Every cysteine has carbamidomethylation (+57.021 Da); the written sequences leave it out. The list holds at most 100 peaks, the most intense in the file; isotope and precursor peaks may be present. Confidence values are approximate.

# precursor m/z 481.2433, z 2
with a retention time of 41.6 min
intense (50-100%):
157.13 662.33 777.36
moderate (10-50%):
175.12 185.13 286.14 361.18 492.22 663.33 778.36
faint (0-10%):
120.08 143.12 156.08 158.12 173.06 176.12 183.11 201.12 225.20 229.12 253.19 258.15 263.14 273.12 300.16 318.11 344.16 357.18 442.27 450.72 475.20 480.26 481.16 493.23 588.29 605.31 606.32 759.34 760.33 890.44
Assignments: 175.12 y1; 361.18 y3; 492.22 y4; 605.31 y5; 662.33 y6; 777.36 y7; 890.44 y8; 185.13 b2; 300.16 b3; 357.18 b4; 273.12 y2-NH3; 344.16 y3-NH3; 475.20 y4-NH3; 759.34 y7-H2O; 760.33 y7-NH3; 157.13 a2; 173.06 DG internal; 201.12 LD-CO internal; 229.12 LD internal; 286.14 LDG internal; 318.11 MAD internal; 176.12 y1 isotope; 493.23 y4 isotope; 606.32 y5 isotope; 663.33 y6 isotope; 778.36 y7 isotope
Possible peptides: {"ALDGLMADR": "very high, 99%"}
Formula: C39H68N12O14S; Precursor mass error: +2.3 ppm; Cleavages seen: 7 of 8; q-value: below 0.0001; Protein's organism: Brucella abortus

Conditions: The sample originates from Brucella abortus. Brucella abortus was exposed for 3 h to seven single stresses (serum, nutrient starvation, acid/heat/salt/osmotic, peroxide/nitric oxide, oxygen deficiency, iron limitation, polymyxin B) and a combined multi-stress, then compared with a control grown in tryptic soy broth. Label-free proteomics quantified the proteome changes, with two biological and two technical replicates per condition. The proteins were cleaved with trypsin. Spectra from Q Exactive.